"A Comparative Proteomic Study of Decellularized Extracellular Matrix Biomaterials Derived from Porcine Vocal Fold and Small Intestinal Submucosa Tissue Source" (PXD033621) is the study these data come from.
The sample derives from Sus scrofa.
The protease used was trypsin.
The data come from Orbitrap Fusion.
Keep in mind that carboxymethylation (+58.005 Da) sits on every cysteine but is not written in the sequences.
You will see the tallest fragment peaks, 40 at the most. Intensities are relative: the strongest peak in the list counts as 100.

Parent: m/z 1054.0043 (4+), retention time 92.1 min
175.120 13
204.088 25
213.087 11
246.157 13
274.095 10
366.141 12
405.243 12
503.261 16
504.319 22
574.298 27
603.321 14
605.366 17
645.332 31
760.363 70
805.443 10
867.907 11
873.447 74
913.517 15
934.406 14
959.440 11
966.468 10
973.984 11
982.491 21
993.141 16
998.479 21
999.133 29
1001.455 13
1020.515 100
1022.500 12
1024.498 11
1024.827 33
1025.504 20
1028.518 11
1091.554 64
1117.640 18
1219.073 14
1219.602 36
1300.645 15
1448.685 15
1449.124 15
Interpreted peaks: 175.120 = y1, 246.157 = y2, 503.261 = y4, 504.319 = int(PPPLV), 574.298 = y5, 605.366 = int(PPPLVT), 645.332 = y6, 760.363 = y7, 805.443 = b8, 873.447 = y8, 1020.515 = y9, 1091.554 = y10, 1219.602 = y11
Best hit: EAPPPLVTPQTVSPTEEDKM(ox)PPYDEQTQAFIDAAQEAR, 0.90
Mods: oxidation on M20; Formula: C183H282N46O66S; Calculated mass: 4211.9845 Da; Intensity explained: 54%; Bond coverage: 11 of 37